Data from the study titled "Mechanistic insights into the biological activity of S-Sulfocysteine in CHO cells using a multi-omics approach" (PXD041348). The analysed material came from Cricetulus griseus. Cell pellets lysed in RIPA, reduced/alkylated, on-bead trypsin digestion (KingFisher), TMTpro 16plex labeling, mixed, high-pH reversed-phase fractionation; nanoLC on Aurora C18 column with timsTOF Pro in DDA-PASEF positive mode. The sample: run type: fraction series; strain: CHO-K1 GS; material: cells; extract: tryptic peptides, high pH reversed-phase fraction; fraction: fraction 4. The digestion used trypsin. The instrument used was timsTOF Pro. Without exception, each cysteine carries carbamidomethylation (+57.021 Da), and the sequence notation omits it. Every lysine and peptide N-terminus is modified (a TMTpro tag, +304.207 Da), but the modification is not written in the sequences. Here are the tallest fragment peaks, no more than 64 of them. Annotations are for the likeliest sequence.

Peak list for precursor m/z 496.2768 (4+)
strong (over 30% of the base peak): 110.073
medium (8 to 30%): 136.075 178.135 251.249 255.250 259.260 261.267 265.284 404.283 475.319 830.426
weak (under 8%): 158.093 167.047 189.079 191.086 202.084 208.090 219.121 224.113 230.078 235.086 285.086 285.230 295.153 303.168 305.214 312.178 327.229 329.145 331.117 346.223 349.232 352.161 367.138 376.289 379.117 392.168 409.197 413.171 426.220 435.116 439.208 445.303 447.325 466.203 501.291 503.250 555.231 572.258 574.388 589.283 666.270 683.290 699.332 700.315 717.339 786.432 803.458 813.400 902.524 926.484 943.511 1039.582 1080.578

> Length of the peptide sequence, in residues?
Its length is 14 residues.

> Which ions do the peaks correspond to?
imm. H 110.07, imm. Y 136.08, b1 404.28, b2 475.32, y6 830.43, b5 803.46, y7 943.51, a1 376.29, y5 717.34, y1-NH3 158.09, internal VND 329.15, y6-NH3 813.40, cleaved tag 305.21, b6 902.52, y4 589.28, y5-NH3 700.32, b3 574.39, internal ND-CO 202.08, y3-NH3 409.20, y7-NH3 926.48, y4-NH3 572.26, y3 426.22, internal ND 230.08, y2 312.18, internal NDVH 466.20, y8 1080.58, y2-NH3 295.15, a2 447.33, b7 1039.58, internal DVH 352.16, b5-NH3 786.43

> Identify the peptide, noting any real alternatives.
VAVNDVHLLQYNHR
How sure: 99%
Other possibilities: none

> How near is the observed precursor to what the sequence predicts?
The m/z calculates to 496.2777, so the error is -1.9 ppm.

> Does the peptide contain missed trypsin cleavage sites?
Count: 0.

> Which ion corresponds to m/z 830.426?
The ion observed at m/z 830.426 is y6. It represents the last 6 residues (LQYNHR), charge 1+.

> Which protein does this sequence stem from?
Galectin (I79_006244, G3H7B3), residues 242 to 255 (shared; other genes: 1).